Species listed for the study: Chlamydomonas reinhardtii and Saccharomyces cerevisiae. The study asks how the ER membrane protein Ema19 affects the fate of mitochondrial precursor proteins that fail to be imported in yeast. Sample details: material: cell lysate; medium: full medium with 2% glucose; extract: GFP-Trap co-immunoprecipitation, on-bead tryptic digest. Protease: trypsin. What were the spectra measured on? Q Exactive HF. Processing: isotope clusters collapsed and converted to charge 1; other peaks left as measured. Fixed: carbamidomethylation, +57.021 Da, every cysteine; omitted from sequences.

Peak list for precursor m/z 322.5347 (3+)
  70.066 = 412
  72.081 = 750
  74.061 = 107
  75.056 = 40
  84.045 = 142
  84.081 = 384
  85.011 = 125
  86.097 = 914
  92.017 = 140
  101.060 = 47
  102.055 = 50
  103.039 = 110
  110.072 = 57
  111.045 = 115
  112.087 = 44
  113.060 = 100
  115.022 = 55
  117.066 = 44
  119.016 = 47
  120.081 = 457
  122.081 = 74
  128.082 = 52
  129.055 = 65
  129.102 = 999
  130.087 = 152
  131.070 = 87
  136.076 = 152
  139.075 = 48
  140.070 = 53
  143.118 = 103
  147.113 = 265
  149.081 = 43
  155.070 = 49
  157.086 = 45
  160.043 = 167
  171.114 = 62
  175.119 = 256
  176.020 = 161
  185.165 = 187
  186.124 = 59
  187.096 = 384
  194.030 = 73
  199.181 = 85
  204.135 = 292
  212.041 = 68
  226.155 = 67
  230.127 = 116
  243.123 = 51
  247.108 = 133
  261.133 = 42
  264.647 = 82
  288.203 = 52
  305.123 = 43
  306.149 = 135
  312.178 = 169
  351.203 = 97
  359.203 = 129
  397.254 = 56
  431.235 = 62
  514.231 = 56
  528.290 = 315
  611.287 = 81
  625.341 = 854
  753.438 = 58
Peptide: VIKPPGQAR
Probability correct: 0.99
Theoretical neutral mass: 964.5818 Da
Error: +0.5 ppm
Cleavages seen: 5 of 8
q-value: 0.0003
Species: Saccharomyces cerevisiae
Observed mass: 964.582 Da
Stretches of unproven order: V1-I2, G6-A8
Peak annotations:
70.066	immonium P
72.081	immonium V
84.045	immonium Q-NH3
84.081	immonium K-NH3
86.097	immonium L/I
112.087	immonium R-NH3
175.119	y1
185.165	a2
264.647	y5²⁺
431.235	y4
528.290	y5
625.341	y6
753.438	y7